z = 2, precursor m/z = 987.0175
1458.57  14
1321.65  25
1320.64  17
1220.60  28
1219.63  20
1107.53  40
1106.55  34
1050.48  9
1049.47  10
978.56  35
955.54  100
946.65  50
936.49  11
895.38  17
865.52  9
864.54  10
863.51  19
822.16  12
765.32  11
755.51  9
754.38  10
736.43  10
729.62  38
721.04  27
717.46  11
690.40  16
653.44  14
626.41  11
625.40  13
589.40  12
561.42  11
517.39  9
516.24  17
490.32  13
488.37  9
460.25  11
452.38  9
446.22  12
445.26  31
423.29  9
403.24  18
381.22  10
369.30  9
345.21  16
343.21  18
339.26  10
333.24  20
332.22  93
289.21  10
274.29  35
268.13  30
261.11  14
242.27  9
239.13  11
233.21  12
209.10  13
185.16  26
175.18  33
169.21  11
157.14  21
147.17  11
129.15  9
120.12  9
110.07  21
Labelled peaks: 175.18 -> y_1 +R; 274.29 -> y_2 +V; 403.24 -> y_3 +E; 490.32 -> y_4 +S; 717.46 -> y_6 +NL; 1049.47 -> y_9 +NAF; 1106.55 -> y_10 +G; 1219.63 -> y_11 +L; 1320.64 -> y_12 +T; 729.62 -> y_13²⁺ +H; 185.16 -> b_2 +AI; 332.22 -> b_3 +M[+15.9949]; 445.26 -> b_4 +I; 516.24 -> b_5 +A; 653.44 -> b_6 +H; 754.38 -> b_7 +T; 736.43 -> b_7-H2O; 488.37 -> a_5; 625.40 -> a_6; 157.14 -> a_2 or y_1-H2O; 110.07 -> H immonium; 120.12 -> F immonium; 446.22 -> b_4 iso1
Suggested sequence: AIM[+15.9949]IAHTLGNAFNLSEVR
Probability: 0.99
Runners-up: none in contention
Mods: oxidation on M3
Elemental formula: C86H141N25O26S
Calculated mass: 1972.0200 Da
Precursor mass error: +0.2 ppm
Intensity explained: 41%
Backbone bonds with an ion: 13 of 17
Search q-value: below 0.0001
Precursor neutral mass: 1972.020 Da

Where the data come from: Source species: Salmonella phage SPN3US. Sample details: material: cells; medium: M9CA medium with glucose. The enzyme used for digestion was trypsin. Instrument for these spectra: Orbitrap Fusion Lumos. Fragment m/z values are accurate only to about 0.5.